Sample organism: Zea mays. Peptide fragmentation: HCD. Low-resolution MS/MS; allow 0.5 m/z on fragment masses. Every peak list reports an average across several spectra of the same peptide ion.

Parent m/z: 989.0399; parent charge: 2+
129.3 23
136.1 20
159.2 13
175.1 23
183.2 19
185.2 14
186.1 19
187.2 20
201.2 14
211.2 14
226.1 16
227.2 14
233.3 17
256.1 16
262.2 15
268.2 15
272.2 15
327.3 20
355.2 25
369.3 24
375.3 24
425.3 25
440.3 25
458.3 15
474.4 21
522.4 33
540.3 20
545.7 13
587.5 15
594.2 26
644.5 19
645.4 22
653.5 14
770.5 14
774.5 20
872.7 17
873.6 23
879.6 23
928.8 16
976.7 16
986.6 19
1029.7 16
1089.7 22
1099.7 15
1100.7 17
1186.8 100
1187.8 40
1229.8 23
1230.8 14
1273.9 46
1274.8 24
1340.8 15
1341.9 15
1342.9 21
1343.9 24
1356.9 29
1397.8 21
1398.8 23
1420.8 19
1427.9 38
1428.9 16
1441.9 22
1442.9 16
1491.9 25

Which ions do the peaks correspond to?
- y1 +R, 175.1
- y2 +S, 262.2
- y3 +Y, 425.3
- y4 +D, 540.3
- y5 +I, 653.5
- y7 +LL, 879.6
- y9 +PI, 1089.7
- y9 2+, 545.7
- y10 +P, 1186.8
- y10 2+, 594.2
- y11 +S, 1273.9
- y12 +M[Oxidation], 1420.8
- y13 +A, 1491.9
- b2 +VS, 187.2
- b3-H2O, 268.2
- b4-H2O, 355.2
- a2, 159.2
- imm(Y), 136.1
- y10 13C, 1187.8
- y11 13C, 1274.8

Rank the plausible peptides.
VSVSIAM[Oxidation]SPPILLIDYSR (firm)

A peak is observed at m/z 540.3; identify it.
That peak, m/z 540.3, is y4: the last 4 residues (DYSR), charge 1+.